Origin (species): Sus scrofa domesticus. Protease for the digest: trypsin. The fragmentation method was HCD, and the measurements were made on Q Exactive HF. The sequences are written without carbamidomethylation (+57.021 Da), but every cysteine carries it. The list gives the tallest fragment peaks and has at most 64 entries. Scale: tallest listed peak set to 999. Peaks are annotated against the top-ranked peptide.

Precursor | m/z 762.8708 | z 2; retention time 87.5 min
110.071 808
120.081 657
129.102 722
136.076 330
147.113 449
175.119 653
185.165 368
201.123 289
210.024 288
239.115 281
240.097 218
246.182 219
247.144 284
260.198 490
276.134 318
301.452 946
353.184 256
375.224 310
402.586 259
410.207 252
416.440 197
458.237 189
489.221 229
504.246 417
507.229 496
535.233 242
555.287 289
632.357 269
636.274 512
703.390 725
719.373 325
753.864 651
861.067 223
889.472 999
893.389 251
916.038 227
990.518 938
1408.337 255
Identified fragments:
  175.12 y1
  632.36 y5
  703.39 y6
  889.47 y7
  990.52 y8
  240.10 b2
  535.23 b5
  636.27 b6
  893.39 b8
  555.29 y9-H2O²⁺
  507.23 a5
  753.86 parent-H2O²⁺
  239.12 internal-HT
  110.07 H immonium
Top candidate: (-17.03)-QQASHTWAMVVQR 99%
PTMs: cyclisation to pyroglutamate on the N-terminus
Chemical formula: C66H101N21O19S
Precursor error: -2.2 ppm
Backbone bonds with an ion: 6 of 12
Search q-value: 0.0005